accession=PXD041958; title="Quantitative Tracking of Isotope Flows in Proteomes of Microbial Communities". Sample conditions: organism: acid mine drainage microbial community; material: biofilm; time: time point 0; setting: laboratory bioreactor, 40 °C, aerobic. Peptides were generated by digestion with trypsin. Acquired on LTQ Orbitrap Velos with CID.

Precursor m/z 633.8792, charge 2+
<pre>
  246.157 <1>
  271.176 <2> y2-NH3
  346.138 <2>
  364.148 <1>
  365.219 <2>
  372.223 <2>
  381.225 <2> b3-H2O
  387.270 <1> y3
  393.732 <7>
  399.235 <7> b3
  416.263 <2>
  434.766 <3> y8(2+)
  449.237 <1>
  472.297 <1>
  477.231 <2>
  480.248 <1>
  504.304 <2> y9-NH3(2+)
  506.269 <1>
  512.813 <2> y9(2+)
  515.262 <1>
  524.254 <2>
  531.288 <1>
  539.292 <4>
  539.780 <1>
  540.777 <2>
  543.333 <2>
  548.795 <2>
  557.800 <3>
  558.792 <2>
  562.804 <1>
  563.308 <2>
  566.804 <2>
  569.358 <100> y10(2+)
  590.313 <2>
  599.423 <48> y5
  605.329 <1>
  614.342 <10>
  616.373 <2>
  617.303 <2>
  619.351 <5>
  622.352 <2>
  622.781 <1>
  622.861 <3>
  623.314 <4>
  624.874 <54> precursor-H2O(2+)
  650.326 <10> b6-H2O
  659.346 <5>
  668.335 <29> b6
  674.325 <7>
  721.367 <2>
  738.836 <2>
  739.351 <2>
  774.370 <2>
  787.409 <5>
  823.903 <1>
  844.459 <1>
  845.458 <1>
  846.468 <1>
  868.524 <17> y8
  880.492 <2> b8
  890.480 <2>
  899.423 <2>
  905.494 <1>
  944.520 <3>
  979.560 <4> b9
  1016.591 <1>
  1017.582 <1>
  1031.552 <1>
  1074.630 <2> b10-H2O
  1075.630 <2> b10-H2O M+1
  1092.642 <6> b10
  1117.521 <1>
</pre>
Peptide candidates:
1. EIRPGDIVVIR, 0.99
PTMs: none; Molecular formula: C56H99N17O16; Theoretical neutral mass: 1265.7456 Da; Error: -1.4 ppm; Intensity explained: 70%; Observed mass: 1265.744 Da